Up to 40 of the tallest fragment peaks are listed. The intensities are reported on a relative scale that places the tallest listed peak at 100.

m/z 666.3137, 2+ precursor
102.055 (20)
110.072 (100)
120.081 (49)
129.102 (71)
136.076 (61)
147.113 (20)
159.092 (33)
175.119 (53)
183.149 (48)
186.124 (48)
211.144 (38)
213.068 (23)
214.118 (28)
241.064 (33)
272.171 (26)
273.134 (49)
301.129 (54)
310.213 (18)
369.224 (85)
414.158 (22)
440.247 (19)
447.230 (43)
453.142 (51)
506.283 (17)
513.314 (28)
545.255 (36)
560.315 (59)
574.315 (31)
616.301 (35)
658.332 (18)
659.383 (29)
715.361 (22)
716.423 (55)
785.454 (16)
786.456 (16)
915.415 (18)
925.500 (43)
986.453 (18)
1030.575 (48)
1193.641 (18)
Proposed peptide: C[Pyro-carbamidomethyl]PPDYPIHPPR - 75%
Precursor neutral mass: 1330.613 Da
Peak assignments: 175.119 is y1 | 272.171 is y2 | 369.224 is y3 | 506.283 is y4 | 716.423 is y6 | 440.247 is y7 2+ | 241.064 is b2 | 453.142 is b4 | 213.068 is a2 | 110.072 is H immonium | 136.076 is Y immonium

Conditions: Organism: Mus musculus. Sample details: strain: C57BL/6; material: jejunum enterocytes. Proteolysis was carried out with trypsin. MS2 fragmentation method: HCD.